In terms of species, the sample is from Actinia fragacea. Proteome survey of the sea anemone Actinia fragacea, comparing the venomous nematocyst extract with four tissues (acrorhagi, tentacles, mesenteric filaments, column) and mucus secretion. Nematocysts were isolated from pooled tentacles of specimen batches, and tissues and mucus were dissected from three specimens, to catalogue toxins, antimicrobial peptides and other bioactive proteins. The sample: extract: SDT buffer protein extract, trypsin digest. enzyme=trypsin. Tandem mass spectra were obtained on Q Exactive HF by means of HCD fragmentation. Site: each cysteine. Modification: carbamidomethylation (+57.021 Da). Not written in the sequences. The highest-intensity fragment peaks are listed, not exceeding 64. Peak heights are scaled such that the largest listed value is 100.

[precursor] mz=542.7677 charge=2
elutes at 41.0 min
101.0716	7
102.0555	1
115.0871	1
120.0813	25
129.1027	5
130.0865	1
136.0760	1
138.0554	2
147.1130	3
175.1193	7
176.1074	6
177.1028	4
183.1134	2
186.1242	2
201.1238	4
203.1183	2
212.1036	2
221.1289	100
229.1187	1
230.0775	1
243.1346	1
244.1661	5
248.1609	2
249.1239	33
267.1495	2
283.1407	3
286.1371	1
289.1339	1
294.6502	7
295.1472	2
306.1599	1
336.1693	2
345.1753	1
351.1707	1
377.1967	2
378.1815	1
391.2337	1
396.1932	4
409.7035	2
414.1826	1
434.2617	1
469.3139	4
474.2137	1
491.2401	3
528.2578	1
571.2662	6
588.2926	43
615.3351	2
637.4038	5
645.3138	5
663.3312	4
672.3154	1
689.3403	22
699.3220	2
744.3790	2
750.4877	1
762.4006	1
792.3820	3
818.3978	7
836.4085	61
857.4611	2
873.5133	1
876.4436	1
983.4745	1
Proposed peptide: TFFTPNAMR, very strong
Mods: none
Molecular formula: C49H73N13O13S
Mass error: +3.4 ppm
Share of listed intensity explained: 79%
Bond coverage: 8 of 8
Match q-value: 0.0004
Residues whose order the peaks leave open: none
Explained peaks:
| m/z | ion |
|---|---|
| 175.1193 | y1 |
| 306.1599 | y2 |
| 377.1967 | y3 |
| 491.2401 | y4 |
| 588.2926 | y5 |
| 294.6502 | y5^2+ |
| 689.3403 | y6 |
| 345.1753 | y6^2+ |
| 836.4085 | y7 |
| 983.4745 | y8 |
| 249.1239 | b2 |
| 396.1932 | b3 |
| 289.1339 | y2-NH3 |
| 474.2137 | y4-NH3 |
| 571.2662 | y5-NH3 |
| 286.1371 | y5-NH3^2+ |
| 672.3154 | y6-NH3 |
| 336.1693 | y6-H2O^2+ |
| 818.3978 | y7-H2O |
| 409.7035 | y7-H2O^2+ |
| 378.1815 | b3-H2O |
| 221.1289 | a2 |
| 212.1036 | int. PN |
| 267.1495 | int. FF-CO |
| 283.1407 | int. PNA |
| 295.1472 | int. FF |
| 414.1826 | int. PNAM |
| 120.0813 | imm. F |